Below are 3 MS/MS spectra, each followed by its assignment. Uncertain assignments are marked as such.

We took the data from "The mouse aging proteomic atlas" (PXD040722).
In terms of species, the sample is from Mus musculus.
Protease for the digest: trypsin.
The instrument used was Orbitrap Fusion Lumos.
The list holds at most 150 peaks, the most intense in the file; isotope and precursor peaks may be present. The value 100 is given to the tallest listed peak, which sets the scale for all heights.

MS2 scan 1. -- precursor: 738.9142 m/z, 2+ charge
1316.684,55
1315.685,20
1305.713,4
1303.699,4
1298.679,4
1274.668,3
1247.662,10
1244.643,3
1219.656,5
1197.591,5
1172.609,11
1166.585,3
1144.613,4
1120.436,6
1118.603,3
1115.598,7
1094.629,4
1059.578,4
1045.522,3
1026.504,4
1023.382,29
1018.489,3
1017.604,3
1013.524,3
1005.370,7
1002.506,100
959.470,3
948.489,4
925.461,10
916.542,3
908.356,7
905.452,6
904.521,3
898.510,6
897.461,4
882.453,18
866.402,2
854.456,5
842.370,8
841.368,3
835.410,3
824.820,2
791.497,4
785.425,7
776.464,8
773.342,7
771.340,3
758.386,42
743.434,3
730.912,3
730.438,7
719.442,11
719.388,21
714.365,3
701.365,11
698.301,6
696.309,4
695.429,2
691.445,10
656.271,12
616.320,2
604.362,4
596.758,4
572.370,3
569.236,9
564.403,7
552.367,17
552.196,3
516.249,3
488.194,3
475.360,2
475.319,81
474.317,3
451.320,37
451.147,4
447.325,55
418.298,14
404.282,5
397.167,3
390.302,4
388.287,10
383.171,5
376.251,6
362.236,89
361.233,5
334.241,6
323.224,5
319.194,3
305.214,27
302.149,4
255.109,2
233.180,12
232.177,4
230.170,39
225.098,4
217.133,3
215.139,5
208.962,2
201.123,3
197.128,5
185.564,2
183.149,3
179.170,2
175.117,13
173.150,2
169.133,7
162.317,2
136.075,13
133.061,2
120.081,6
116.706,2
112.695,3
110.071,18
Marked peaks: 451.320 y1 +K[+304.2071], 552.367 y2 +T, 701.365 y3 +C[+45.9877], 758.386 y4 +G, 905.452 y5 +F, 1002.506 y6 +P, 1115.598 y7 +L, 362.236 b1 +[+304.2071]-G, 475.319 b2 +L, 572.370 b3 +P, 719.442 b4 +F, 776.464 b5 +G, 925.461 b6 +C[+45.9877], 1026.504 b7 +T, 334.241 a1, 447.325 a2, 691.445 a4, 897.461 a6, 302.149 int(PFG), 451.147 int(PFGC[+45.9877]), 552.196 int(PFGC[+45.9877]T), 120.081 F immonium, 305.214 intact tag
Candidate: [+304.2071]-GLPFGC[+45.9877]TK[+304.2071]
Certainty: 0.90

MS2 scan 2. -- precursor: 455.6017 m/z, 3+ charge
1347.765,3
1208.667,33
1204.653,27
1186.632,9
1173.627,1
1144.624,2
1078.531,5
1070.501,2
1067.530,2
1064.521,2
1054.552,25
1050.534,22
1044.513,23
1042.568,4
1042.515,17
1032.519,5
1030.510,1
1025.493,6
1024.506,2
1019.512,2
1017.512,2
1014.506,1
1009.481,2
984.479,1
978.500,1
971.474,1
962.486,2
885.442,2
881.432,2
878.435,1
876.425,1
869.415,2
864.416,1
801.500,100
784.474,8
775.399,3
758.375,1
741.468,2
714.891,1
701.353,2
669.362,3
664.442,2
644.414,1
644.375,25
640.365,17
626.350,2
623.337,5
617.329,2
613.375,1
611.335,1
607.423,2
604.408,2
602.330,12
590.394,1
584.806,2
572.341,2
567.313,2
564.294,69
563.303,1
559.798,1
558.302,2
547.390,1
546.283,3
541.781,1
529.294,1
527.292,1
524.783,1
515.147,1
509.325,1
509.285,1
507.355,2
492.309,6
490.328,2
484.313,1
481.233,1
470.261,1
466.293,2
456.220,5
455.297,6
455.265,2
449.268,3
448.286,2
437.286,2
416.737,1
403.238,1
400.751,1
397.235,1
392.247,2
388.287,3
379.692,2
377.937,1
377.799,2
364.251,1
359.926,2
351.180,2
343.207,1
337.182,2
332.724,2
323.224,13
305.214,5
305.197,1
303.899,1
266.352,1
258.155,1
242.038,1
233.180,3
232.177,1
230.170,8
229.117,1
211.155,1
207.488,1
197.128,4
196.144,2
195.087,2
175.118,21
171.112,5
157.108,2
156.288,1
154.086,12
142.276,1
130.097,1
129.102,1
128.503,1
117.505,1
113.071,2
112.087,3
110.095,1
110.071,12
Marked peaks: 664.442 y3 +RGK(tmtpro), 332.724 y3(2+), 801.500 y4 +H, 392.247 b1 +(tmtpro)-S, 449.268 b2 +G, 564.294 b3 +D, 701.353 b4 +H, 351.180 b4(2+), 490.328 y2-H2O, 784.474 y4-NH3, 546.283 b3-H2O, 364.251 a1, 110.071 H immonium, 112.087 R-NH3 immonium, 305.214 intact tag
Candidate: (tmtpro)-SGDHRGK(tmtpro)
Certainty: 0.55
Not ruled out: none of these [0.45]

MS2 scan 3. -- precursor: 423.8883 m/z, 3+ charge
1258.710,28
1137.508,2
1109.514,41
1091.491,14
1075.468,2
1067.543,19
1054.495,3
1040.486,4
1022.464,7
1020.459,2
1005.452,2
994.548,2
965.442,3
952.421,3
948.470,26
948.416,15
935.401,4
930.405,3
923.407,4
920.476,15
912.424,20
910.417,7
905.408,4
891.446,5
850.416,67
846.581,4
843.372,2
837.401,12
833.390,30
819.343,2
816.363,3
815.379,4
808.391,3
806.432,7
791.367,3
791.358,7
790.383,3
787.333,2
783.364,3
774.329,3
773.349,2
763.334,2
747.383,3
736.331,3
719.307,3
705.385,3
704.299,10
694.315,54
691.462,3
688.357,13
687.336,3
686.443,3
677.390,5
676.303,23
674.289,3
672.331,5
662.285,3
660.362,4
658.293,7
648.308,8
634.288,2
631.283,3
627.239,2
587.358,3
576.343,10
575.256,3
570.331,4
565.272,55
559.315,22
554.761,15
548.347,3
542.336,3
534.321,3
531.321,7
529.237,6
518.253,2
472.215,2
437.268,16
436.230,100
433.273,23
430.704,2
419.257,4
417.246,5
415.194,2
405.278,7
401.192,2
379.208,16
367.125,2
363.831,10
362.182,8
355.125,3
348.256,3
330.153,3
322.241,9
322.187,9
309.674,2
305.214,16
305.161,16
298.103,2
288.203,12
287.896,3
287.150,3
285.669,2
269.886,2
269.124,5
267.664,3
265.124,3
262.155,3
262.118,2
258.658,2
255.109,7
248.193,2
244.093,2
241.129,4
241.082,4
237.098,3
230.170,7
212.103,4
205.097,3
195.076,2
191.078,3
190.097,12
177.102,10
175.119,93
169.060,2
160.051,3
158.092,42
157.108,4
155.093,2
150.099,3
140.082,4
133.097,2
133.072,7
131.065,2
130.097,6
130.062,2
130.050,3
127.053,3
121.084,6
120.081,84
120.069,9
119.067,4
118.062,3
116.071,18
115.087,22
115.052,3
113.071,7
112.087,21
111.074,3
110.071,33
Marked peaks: 175.119 y1 +R, 322.187 y2 +F, 379.208 y3 +G, 436.230 y4 +G, 565.272 y5 +E, 694.315 y6 +E, 850.416 y7 +R, 576.343 b2 +(tmtpro)-DR, 705.385 b3 +E, 891.446 b5 +EG, 948.470 b6 +G, 157.108 y1-H2O, 158.092 y1-NH3, 305.161 y2-NH3, 362.182 y3-NH3, 676.303 y6-H2O, 833.390 y7-NH3, 559.315 b2-NH3, 688.357 b3-NH3, 548.347 a2, 677.390 a3, 920.476 a6, 115.052 int(GG), 177.102 int(GF-CO), 205.097 int(GF), 244.093 int(EGG), 262.118 int(GGF), 415.194 int(REE), 472.215 int(REEG), 112.087 R-NH3 immonium, 120.081 F immonium, 305.214 intact tag, 121.084 F immonium iso1
Candidate: (tmtpro)-DREEGGFR
Certainty: 0.99